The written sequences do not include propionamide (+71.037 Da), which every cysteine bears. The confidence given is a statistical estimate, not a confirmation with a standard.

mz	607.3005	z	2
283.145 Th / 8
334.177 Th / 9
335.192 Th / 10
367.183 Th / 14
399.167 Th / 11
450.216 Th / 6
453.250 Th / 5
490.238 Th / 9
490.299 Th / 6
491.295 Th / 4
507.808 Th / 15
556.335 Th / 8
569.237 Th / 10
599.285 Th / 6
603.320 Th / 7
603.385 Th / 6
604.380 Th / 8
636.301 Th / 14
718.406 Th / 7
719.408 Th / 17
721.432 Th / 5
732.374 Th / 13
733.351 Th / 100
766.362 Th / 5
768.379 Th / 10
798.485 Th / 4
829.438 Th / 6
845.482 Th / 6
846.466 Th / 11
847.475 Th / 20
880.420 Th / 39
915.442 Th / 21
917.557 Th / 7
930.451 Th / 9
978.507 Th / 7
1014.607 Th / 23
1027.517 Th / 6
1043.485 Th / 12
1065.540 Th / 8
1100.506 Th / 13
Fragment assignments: [(334.177, "b3"), (335.192, "y3"), (367.183, "y6^2"), (399.167, "internal-PWD"), (450.216, "y4"), (636.301, "y5"), (733.351, "y6"), (880.420, "y7"), (1043.485, "y8"), (1100.506, "y9")]
Suggested sequence: LGYFPWDSTK
Certainty: almost certain, 99%
Modifications: none; Chemical formula: C59H80N12O16; Monoisotopic mass: 1212.5815 Da; Precursor mass error: +4.1 ppm; Intensity explained: 45%; Bonds covered: 7 of 9; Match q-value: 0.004; Protein: TBC1 domain family member 15 (TBC1D15, Q8TC07); Location: 360-369; Observed mass: 1212.586 Da; Termini: one end was not made by the enzyme; Stretches of unproven order: S8-K10

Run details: Biological source: Homo sapiens. Proteolytic enzyme: trypsin. Source instrument: timsTOF Pro.